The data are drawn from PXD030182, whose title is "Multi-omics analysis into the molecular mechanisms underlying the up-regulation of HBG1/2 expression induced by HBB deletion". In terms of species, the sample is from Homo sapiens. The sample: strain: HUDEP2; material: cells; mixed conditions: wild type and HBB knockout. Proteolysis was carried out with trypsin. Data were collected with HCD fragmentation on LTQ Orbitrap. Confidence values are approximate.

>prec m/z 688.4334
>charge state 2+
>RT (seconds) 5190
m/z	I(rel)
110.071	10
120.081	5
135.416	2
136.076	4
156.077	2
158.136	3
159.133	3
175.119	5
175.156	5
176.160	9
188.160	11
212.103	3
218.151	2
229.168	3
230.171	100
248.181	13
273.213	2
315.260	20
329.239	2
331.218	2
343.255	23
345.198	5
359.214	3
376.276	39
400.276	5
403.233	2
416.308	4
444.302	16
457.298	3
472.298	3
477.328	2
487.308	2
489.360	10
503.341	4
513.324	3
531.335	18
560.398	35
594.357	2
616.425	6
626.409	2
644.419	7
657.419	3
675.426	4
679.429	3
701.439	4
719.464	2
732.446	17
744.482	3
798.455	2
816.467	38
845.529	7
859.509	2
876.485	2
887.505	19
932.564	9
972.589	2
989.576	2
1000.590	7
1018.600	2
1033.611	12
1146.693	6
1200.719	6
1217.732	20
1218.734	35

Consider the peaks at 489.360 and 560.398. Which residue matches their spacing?
The gap equals 71.038 and corresponds to alanine (A), which has a residue mass of 71.037.

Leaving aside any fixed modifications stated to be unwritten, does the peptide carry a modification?
Yes, namely a TMT 6/10/11-plex tag on the N-terminus and a TMT 6/10/11-plex tag on K9.

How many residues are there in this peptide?
Residues: 9.

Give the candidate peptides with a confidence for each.
(+229.16)-LTSLGDAIK(+229.16)
Estimated confidence: high

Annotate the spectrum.
tag ion: 230.171
y1: 376.276
b6: 816.467
y3: 560.398
b1: 343.255
a1: 315.260
b7: 887.505
b3: 531.335
y5: 732.446
b2: 444.302
y8: 1033.611
y2: 489.360
y7: 932.564
b4: 644.419
y6: 845.529
b8: 1000.590
a4: 616.425
b5: 701.439
y4: 675.426
a2: 416.308
a3: 503.341
precursor-H2O++: 679.429
b3-H2O: 513.324
y4-H2O: 657.419
b4-H2O: 626.409
b6-H2O: 798.455
a8: 972.589
a7: 859.509

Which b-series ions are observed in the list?
b1, b2, b3, b4, b5, b6, b7 and b8.